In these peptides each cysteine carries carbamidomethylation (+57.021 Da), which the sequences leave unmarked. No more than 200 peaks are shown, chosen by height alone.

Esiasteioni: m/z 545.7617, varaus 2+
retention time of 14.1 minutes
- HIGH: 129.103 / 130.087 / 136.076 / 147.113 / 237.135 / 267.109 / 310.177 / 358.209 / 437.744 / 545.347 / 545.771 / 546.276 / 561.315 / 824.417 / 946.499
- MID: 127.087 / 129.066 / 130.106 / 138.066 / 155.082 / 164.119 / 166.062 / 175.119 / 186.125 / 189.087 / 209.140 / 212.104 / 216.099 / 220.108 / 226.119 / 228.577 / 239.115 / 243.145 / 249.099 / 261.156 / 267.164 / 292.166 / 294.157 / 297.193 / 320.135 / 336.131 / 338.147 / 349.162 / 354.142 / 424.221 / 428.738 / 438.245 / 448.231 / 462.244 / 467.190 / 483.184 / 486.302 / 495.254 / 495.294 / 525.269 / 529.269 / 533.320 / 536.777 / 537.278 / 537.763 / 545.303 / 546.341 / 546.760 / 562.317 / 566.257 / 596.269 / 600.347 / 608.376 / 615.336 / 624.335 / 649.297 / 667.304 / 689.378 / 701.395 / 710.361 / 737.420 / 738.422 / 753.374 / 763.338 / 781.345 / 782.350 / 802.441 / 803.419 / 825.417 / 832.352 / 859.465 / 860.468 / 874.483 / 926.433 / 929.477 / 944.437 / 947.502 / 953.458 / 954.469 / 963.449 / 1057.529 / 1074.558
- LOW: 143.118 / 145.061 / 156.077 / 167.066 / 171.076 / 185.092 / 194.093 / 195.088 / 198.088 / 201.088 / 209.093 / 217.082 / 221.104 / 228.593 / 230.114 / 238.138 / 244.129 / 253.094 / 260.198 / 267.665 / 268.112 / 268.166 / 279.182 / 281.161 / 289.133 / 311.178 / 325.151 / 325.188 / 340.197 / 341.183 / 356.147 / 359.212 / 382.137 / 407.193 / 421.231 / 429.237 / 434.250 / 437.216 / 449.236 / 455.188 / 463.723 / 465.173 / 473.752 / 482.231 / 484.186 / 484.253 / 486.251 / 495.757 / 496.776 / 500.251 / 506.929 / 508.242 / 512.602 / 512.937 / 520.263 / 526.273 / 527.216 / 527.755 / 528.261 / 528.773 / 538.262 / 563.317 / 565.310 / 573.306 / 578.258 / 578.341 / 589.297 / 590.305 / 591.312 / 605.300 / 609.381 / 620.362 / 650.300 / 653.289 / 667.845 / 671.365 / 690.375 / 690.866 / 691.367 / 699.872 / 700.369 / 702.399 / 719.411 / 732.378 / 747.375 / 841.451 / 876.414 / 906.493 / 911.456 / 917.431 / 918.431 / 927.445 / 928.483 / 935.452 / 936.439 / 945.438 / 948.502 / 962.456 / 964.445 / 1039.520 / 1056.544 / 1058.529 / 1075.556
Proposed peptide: HEAEVTNYK
How sure: 0.99
Other possibilities: none
Modified residues: none
Theoretical neutral mass: 1089.5091 Da
Mass error: -0.2 ppm
Bonds covered: 8 of 8
Protein: A-kinase anchor protein 9 (AKAP9, Q99996)
Species: Homo sapiens
Neutral mass: 1089.509 Da
Order taken from the database: none
Fragment annotation:
m/z 129.10: y1-H2O
m/z 147.11: y1
m/z 267.11: b2
m/z 136.08: imm(Y)
m/z 130.09: y1-NH3
m/z 824.42: y7
m/z 310.18: y2
m/z 239.12: a2
m/z 953.46: y8
m/z 566.26: b5
m/z 825.42: y7 isotope
m/z 249.10: b2-H2O
m/z 781.35: b7
m/z 467.19: b4
m/z 525.27: y4
m/z 649.30: b6-H2O
m/z 954.47: y8 isotope
m/z 424.22: y3
m/z 753.37: y6
m/z 667.30: b6
m/z 292.17: y2-H2O
m/z 763.34: b7-H2O
m/z 320.14: b3-H2O
m/z 624.34: y5
m/z 338.15: b3
m/z 782.35: b7 isotope
m/z 130.11: y1-H2O isotope
m/z 538.26: a5
m/z 935.45: y8-H2O
m/z 268.11: b2 isotope
m/z 526.27: y4 isotope
m/z 508.24: y4-NH3
m/z 407.19: y3-NH3
m/z 650.30: b6-H2O isotope
m/z 311.18: y2 isotope
m/z 325.15: b6-H2O^2+
m/z 936.44: y8-NH3
Probably co-isolated: VHGPGIQSGTTNKPNK [z=3] - b2 237.14, y2 261.16, b3 294.16, y3 358.21, b5 448.23, y4 486.30, b6 561.32, y5 600.35, b7 689.38, y6 701.40, y7 802.44, y8 859.47, y9 946.50, y10 1074.56

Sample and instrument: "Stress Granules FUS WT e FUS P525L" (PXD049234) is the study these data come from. Sample source (organism): Homo sapiens. Conditions of this sample: material: stress granule immunoprecipitate; genotype: FUS P525L; treatment: anti-GFP pull-down (GFP-G3BP1); stress: sodium arsenite 0.5 mM. Digestion: trypsin. Tandem mass spectra were obtained on Orbitrap Exploris 480 by means of HCD fragmentation.